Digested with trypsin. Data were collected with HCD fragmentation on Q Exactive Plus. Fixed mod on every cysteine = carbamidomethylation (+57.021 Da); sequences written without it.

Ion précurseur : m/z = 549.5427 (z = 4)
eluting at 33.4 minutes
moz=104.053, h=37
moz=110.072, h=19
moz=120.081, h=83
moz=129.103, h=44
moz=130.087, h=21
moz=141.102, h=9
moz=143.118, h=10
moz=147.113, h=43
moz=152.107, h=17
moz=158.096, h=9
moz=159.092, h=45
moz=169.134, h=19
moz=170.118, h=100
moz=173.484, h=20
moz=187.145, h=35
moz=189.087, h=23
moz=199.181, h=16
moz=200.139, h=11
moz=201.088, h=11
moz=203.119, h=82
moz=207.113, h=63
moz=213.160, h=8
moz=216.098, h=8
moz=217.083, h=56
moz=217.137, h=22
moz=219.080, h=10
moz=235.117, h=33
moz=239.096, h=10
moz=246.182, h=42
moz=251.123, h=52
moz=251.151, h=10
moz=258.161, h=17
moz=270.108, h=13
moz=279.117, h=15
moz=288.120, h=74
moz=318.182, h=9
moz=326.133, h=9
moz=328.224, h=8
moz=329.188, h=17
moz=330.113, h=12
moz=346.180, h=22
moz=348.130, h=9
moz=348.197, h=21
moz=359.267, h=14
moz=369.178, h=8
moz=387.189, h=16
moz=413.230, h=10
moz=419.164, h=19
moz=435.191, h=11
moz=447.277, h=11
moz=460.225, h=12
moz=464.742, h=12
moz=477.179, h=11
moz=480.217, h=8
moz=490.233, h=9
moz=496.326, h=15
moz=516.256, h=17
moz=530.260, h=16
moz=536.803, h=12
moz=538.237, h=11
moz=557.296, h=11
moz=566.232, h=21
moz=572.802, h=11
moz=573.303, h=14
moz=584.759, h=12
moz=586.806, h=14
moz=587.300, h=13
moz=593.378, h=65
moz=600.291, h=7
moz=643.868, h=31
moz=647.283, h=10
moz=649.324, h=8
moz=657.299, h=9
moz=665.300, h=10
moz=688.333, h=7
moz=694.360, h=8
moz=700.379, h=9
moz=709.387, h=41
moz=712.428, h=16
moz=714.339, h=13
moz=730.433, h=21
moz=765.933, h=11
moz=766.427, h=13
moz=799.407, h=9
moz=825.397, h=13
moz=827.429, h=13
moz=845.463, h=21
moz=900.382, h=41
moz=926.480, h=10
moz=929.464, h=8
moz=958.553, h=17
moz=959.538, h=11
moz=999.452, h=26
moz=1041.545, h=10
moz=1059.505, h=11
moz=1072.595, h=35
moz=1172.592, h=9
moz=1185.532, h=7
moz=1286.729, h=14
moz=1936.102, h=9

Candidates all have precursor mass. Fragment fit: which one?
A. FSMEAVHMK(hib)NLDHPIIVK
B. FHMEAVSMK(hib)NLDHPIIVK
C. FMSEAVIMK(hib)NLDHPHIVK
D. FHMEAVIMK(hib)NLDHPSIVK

Best fit: C

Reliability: probable
Ion assignments: 104.053 -> immonium M, 110.072 -> immonium H, 120.081 -> immonium F, 129.103 -> y1-H2O+, 130.087 -> y1-NH3+, 147.113 -> y1+, 246.182 -> y2+, 251.123 -> a2+, 270.108 -> internal-SEA-H2O, 279.117 -> b2+, 288.120 -> internal-SEA, 359.267 -> y3+, 387.189 -> internal-SEAV, 419.164 -> internal-MSEA, 447.277 -> internal-PHIV, 460.225 -> internal-MK(hib)N, 477.179 -> b4-H2O+, 496.326 -> y4+, 536.803 -> y9++, 538.237 -> a5+, 557.296 -> internal-K(hib)NLD, 566.232 -> b5+, 593.378 -> y5+, 643.868 -> y10++, 647.283 -> b6-H2O+, 665.300 -> b6+, 700.379 -> y11-H2O++, 709.387 -> y11++, 730.433 -> y6+, 765.933 -> y12++, 845.463 -> y7+, 958.553 -> y8+, 1072.595 -> y9+, 1286.729 -> y10+